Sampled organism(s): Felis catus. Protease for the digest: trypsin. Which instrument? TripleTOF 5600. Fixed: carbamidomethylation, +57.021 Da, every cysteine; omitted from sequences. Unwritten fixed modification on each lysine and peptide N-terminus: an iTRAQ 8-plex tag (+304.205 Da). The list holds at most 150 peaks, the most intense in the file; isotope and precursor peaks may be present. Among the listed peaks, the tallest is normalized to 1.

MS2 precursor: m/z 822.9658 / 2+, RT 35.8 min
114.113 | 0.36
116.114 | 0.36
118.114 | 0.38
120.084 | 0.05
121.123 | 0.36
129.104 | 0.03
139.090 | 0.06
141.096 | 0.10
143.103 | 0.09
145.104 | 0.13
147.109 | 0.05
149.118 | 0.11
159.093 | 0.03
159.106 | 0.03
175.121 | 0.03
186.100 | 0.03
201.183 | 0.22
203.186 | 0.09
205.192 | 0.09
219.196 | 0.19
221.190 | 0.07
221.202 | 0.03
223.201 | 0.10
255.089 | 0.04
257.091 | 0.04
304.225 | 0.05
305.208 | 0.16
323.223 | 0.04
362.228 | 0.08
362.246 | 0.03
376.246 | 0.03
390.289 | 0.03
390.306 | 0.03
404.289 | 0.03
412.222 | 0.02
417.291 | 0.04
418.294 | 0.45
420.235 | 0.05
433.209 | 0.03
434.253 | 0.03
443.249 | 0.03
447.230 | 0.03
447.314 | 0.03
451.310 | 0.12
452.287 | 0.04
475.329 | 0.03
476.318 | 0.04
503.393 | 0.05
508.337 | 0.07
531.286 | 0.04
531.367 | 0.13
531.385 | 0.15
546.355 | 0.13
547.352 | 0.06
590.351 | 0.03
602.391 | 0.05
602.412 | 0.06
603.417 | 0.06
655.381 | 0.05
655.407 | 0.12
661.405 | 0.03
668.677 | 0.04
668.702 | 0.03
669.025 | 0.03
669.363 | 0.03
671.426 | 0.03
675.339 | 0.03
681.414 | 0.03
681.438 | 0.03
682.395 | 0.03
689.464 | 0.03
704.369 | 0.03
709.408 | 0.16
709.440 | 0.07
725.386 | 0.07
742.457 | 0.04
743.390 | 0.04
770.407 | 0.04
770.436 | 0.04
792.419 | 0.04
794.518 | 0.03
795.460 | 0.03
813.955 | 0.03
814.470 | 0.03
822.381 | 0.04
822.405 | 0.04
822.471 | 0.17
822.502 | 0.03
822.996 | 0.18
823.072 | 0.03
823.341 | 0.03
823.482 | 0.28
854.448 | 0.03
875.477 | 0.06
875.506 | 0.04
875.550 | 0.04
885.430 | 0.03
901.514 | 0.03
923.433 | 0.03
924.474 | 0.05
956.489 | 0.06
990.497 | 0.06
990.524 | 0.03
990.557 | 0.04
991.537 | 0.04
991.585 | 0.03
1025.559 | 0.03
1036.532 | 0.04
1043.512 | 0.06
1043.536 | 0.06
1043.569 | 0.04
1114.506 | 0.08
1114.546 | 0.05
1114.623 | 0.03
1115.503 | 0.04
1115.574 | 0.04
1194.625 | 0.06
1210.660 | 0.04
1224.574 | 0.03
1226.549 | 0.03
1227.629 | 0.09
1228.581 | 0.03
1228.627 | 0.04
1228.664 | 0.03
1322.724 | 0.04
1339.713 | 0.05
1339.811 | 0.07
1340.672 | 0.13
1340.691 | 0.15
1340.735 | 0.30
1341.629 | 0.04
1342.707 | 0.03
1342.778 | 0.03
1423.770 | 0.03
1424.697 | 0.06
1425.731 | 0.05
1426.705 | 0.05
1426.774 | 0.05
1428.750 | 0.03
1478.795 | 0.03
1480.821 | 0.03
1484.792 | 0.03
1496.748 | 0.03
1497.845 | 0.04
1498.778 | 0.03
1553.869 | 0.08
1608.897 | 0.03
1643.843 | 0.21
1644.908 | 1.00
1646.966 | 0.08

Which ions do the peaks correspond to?
- b(1), 418.294
- reporter, 118.114
- reporter, 114.113
- reporter, 116.114
- reporter, 121.123
- intact tag, 305.208
- b(2), 531.385
- y(1), 451.310
- y(3), 655.407
- y(9), 1227.629
- y(2), 508.337
- b(3), 602.412
- y(7), 1043.536
- y(6), 956.489
- b(9), 1194.625
- a(2), 503.393
- y(8), 1114.546
- b(7), 990.557
- y(9) isotope, 1228.627
- y(4), 770.436
- b(6), 875.506
- a(1), 390.306
- b(4), 689.464
- parent-H2O^2+, 813.955
- parent-NH3^2+, 814.470
- b(4)-H2O, 671.426

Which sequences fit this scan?
LLASADDFGK, very high, 99%

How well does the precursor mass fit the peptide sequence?
Calculation gives m/z 822.9745, hence an error of -10.5 ppm.

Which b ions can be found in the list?
b1, b2, b3, b4, b6, b7 and b9.

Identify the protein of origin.
EMAP like 2 (EML2, A0ABI8AKQ9), residues 787 to 796.